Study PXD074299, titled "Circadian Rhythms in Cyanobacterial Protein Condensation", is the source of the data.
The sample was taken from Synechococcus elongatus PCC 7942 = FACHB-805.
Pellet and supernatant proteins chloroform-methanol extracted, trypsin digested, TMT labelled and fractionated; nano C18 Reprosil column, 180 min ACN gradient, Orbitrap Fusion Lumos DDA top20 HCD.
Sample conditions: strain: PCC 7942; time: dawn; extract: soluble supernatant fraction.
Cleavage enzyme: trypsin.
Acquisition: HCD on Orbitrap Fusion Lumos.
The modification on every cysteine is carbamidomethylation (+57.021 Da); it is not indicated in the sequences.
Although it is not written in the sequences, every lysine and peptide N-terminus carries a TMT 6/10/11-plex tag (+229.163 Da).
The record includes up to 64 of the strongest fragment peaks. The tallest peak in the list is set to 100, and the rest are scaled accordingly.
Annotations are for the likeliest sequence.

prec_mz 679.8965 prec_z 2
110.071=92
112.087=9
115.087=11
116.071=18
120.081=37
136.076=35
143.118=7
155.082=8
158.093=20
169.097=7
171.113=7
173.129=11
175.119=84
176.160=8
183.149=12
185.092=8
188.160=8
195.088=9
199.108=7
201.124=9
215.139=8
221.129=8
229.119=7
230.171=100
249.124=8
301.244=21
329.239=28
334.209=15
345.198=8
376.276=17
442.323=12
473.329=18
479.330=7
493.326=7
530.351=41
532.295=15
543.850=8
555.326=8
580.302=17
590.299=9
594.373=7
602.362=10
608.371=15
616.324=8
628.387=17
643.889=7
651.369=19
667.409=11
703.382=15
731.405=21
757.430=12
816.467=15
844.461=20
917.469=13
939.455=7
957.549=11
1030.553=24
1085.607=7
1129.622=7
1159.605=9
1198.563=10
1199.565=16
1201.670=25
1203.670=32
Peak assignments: R-NH3 immonium = 112.087, y1-NH3+ = 158.093, y1+ = 175.119, cleaved tag = 230.171, a1+ = 301.244, b1+ = 329.239, b2+ = 442.323, y5+ = 602.362, b4+ = 628.387, y6+ = 731.405, b5+ = 757.430, a6+ = 816.467, b6+ = 844.461, y8+ = 917.469, b7+ = 957.549, y9+ = 1030.553, b8+ = 1085.607
Rank 1: VLADESIQVR (prob. 99%)
Elemental formula: C56[13C]4H104N15[15N]O19
Precursor error: +1.2 ppm
Intensity explained: 38%
Cleavages seen: 8 of 9
Species: Synechococcus elongatus
Neutral mass: 1357.778 Da